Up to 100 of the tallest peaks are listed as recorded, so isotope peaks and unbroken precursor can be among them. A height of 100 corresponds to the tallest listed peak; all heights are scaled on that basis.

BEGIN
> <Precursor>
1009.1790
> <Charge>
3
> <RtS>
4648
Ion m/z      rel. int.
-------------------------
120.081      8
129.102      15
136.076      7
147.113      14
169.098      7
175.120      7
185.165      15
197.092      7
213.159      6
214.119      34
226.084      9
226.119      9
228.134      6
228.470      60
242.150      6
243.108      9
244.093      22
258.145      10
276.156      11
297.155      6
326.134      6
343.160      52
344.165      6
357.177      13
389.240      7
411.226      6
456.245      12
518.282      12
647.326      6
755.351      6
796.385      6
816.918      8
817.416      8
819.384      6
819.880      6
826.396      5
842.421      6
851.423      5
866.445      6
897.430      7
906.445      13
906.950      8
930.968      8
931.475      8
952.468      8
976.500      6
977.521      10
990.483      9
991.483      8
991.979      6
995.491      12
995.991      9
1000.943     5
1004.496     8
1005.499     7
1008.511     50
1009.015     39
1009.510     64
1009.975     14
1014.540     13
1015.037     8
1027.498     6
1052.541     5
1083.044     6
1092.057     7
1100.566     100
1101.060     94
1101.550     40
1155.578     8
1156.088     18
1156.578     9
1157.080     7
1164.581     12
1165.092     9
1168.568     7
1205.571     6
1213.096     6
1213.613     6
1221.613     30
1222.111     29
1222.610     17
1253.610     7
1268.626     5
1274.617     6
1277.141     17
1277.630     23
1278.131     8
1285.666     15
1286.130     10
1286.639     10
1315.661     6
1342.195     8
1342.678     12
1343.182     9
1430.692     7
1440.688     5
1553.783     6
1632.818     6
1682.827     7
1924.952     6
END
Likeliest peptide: VNELQNQPLELDTMLRNEQLEEIEK
Posterior probability: 99%
Modifications: none
Precursor mass error: +2.6 ppm
Intensity explained: 52%
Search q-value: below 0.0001
Taxon: Homo sapiens
Measured neutral mass: 3024.515 Da
Assigned peaks: 1100.57 y18++, 1101.06 y18++ 13C, 343.16 b3+, 214.12 b2+, 1221.61 y20++, 1222.11 y20++ 13C, 244.09 int. NE, 1156.09 y19-NH3++, 1277.14 y21-NH3++, 1222.61 y20++ 13C2, 129.10 y1-H2O+, 1285.67 y21++, 147.11 y1+, 357.18 int. NEL, 906.45 b8-NH3+, 1164.58 y19++, 518.28 y4+, 995.49 y16++, 456.25 b4+, 276.16 y2+, 258.15 y2-H2O+, 1165.09 y19++ 13C, 226.08 int. NE-H2O, 995.99 y16++ 13C, 226.12 int. QP, 243.11 int. QN, 817.42 y13++ 13C, 1342.20 y22++, 816.92 y13++, 931.48 y15++ 13C, 930.97 y15++, 1155.58 y19-H2O++, 1092.06 y18-NH3++, 389.24 y3+, 197.09 b2-NH3+, 242.15 int. LQ, 344.17 b3+ 13C, 1213.10 y20-NH3++, 326.13 b3-NH3+, 647.33 y5+, 1632.82 y13+, 826.40 b7+

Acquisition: Sampled organism(s): Homo sapiens. Experimental condition: strain: HEK-293T; material: nuclear extract; extract: mNeonGreen-Trap immunoprecipitation. Cleaved with trypsin. MS instrument: Orbitrap Exploris 480 | fragmentation: HCD.